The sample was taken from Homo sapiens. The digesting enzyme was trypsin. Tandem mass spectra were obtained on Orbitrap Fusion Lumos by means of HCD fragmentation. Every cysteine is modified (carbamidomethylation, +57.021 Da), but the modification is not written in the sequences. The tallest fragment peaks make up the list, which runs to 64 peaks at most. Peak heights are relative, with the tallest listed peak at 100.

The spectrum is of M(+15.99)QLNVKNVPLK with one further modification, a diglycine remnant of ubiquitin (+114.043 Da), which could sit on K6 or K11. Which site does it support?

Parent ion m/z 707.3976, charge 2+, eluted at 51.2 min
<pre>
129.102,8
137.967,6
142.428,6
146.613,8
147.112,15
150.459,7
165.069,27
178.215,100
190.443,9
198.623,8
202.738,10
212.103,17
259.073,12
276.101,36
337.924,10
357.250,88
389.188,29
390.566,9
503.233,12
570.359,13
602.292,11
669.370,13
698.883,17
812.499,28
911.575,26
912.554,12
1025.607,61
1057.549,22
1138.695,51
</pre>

When tested against y_1+ at 147.112, y_3+ at 357.250 and b_8+ at 1057.549, the placement at K6 holds and the placement at K11 does not. The answer is K6, corresponding to M(+15.99)QLNVK(+114.04)NVPLK.

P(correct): 99%
Fragment assignments: y_3+ (357.250); y_8+ (1025.607); y_9+ (1138.695); b_2+ (276.101); b_3+ (389.188); y_6+ (812.499); y_7+ (911.575); b_8+ (1057.549); b_2-CH4SO+ (212.103); parent-NH3++ (698.883); y_1+ (147.112); y_5+ (570.359); b_2-NH3+ (259.073); b_4+ (503.233); b_5+ (602.292); y_1-H2O+ (129.102)